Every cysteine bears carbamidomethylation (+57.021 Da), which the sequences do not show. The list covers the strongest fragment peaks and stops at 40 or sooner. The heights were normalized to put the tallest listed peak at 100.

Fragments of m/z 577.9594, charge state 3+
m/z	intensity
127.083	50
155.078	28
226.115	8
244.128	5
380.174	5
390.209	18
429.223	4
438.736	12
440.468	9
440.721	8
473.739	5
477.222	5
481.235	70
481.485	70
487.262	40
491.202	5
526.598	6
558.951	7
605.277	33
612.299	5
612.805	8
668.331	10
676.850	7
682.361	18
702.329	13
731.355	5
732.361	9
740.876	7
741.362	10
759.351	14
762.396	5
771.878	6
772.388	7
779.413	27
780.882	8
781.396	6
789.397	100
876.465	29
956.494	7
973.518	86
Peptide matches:
#1 GPPQQGGHPPPPQGRPQ | firm, 99%
PTMs: none
Chemical formula: C75H114N26O22
Mass error: -2.2 ppm
Backbone bonds with an ion: 8 of 16
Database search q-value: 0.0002
Source protein: Salivary acidic proline-rich phosphoprotein 1/2 (PRH1, P02810)
Location: 93-109
Species: Homo sapiens
Fragment ions:
y2-H2O: 226.115
y2: 244.128
y7++: 390.209
int HPPP: 429.223
y8++: 438.736
y9++: 487.262
y15+++: 526.598
y16+++: 558.951
int PQQGGH: 605.277
y13-NH3++: 668.331
y6: 682.361
a8: 731.355
y14-NH3++: 732.361
y14++: 740.876
b8: 759.351
y7: 779.413
y15-NH3++: 780.882
y15++: 789.397
y8: 876.465
y9-NH3: 956.494
y9: 973.518

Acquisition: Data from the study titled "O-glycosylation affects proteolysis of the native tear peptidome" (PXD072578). organism=Homo sapiens. Endogenous (native) tear fluid peptides were profiled to characterise circulating O-glycopeptides and how O-glycan proximity affects proteolytic cleavage. Tear fluid from two individual donors and one pooled sample was analysed label-free without enzymatic digestion. Experimental condition: material: tear fluid; extract: endogenous peptides (10 kDa filtrate). Sample preparation did not include digestion with a protease. Fragmentation was carried out by HCD, with Orbitrap Eclipse as the instrument.